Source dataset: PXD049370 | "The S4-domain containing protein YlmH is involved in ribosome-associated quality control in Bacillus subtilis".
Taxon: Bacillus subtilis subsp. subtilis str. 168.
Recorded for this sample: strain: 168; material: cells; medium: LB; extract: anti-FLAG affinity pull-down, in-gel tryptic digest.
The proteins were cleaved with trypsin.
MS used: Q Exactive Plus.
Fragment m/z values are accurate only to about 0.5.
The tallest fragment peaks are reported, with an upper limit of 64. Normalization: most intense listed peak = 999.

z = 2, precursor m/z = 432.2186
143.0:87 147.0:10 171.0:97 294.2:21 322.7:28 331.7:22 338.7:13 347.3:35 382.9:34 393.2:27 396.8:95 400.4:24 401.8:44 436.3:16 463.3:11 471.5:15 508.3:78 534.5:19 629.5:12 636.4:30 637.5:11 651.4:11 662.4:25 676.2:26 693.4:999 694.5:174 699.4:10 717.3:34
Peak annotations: 143.0 is a2; 171.0 is b2; 294.2 is y2; 347.3 is y6++; 393.2 is y3; 396.8 is y7++; 508.3 is y4; 636.4 is y5; 637.5 is y5 iso1; 676.2 is y6-NH3; 693.4 is y6; 694.5 is y6 iso1; 699.4 is b7-H2O; 717.3 is b7
Peptide: AVGQDVM(+15.99)K
Chance of being right: 99%
Other contenders: n/a
Elemental formula: C35H62N10O13S
Precursor error: +0.9 ppm
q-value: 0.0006
Source protein: Signal recognition particle protein (ffh, P37105)
Organism: Bacillus subtilis
Measured neutral mass: 862.423 Da
Residues whose order the peaks leave open: none